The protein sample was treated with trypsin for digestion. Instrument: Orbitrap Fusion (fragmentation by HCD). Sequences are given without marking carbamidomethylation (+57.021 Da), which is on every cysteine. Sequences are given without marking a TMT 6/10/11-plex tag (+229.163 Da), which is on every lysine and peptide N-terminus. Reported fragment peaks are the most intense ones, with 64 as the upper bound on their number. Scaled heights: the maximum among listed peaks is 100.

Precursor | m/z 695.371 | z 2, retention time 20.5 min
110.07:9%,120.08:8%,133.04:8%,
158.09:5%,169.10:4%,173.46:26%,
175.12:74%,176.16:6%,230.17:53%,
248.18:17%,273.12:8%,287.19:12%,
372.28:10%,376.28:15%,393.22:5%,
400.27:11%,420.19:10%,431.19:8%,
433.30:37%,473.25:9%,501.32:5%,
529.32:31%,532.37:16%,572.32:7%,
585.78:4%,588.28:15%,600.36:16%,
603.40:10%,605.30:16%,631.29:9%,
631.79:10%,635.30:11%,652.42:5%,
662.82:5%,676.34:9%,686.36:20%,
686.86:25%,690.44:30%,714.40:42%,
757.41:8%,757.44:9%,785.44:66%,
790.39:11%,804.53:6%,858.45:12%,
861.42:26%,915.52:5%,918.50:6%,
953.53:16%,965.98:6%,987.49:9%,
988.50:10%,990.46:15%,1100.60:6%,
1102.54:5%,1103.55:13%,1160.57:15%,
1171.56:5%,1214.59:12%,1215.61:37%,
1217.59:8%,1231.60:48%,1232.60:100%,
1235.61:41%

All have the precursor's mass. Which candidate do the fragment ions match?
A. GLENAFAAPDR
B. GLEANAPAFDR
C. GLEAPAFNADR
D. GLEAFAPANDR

Candidate B.

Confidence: confident
Explained peaks: immonium F 120.08, y1-17 158.09, int AP 169.10, y1 175.12, whole tag 230.17, y2-17 273.12, b1 287.19, a2 372.28, b2 400.27, y3-17 420.19, int PAFD 431.19, a3 501.32, b3 529.32, y5-17 588.28, b4 600.36, y5 605.30, y6 676.34, precursor-18(2+) 686.36, precursor-17(2+) 686.86, b5 714.40, a6 757.44, b6 785.44, y7 790.39, y8 861.42, b8 953.53, y9 990.46, b9 1100.60, y10 1103.55, b10 1215.61